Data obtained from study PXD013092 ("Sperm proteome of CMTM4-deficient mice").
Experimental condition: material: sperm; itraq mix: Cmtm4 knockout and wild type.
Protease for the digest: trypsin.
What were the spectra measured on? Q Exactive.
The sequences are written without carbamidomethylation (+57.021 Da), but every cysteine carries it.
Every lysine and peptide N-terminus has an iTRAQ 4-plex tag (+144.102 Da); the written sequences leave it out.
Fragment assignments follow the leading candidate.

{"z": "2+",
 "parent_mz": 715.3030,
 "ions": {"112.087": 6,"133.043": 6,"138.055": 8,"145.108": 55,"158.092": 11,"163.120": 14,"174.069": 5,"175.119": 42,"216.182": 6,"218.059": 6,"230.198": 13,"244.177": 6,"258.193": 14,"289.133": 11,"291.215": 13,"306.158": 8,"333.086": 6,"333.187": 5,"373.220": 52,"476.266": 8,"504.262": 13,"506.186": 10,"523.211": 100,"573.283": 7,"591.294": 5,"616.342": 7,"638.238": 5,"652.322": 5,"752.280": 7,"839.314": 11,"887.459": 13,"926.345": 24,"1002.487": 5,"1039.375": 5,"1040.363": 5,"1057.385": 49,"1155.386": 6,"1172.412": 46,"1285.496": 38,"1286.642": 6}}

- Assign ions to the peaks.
  m/z 523.211: y4
m/z 145.108: cleaved tag
m/z 373.220: b2
m/z 1057.385: y9
m/z 1172.412: y10
m/z 175.119: y1
m/z 926.345: y8
m/z 258.193: b1
m/z 230.198: a1
m/z 504.262: b3
m/z 289.133: y2-NH3
m/z 158.092: y1-NH3
m/z 839.314: y7
m/z 506.186: y4-NH3
m/z 476.266: a3
m/z 306.158: y2
m/z 752.280: y6
m/z 573.283: b4-H2O
m/z 1155.386: y10-NH3
m/z 112.087: Imm-R-NH3
m/z 133.043: Imm-C(cam)
m/z 218.059: internal GC
m/z 333.086: internal N[Deamidated]GC
m/z 638.238: y5
m/z 591.294: b4
m/z 1039.375: y9-H2O
m/z 1040.363: y9-NH3

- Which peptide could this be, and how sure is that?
  IDMSSNN[Deamidated]GCMR
Certainty: 99%

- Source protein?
  Bifunctional glutamate/proline--tRNA ligase (Eprs1, Q8CGC7), residues 342 to 352.

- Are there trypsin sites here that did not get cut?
  Zero.